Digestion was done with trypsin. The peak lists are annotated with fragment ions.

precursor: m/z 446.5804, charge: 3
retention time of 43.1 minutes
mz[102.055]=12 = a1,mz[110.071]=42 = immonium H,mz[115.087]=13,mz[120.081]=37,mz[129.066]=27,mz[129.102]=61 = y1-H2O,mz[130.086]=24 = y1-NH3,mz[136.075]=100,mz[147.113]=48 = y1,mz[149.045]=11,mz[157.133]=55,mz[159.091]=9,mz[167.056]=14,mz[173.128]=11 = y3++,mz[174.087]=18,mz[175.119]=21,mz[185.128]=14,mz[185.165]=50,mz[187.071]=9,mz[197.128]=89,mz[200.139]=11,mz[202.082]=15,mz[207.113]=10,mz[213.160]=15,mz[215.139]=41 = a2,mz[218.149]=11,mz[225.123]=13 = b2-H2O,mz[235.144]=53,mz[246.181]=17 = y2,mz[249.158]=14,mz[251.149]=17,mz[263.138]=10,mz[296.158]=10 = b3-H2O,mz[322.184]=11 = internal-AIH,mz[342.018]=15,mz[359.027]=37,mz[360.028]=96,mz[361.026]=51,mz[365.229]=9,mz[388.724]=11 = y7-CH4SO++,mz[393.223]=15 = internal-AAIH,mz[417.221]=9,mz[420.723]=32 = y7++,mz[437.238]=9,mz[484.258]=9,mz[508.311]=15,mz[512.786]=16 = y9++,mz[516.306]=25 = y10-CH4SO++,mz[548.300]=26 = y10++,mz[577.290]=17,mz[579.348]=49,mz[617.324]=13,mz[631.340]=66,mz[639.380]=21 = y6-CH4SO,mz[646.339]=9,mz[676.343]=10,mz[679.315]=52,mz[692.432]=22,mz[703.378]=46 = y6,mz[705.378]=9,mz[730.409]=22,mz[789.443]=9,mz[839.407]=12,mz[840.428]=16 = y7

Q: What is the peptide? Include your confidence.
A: EIAAIHPNM[Oxidation]VVK - 0.99

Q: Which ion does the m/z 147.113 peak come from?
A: The ion y1 gives the peak at m/z 147.113; it corresponds to the last residue (K), charge 1+.

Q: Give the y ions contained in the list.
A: y1, y2, y3, y6, y7, y9 and y10.

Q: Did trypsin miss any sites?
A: No site was missed.

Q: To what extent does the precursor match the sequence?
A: The m/z should be 446.5797 in theory, so the error is +1.5 ppm.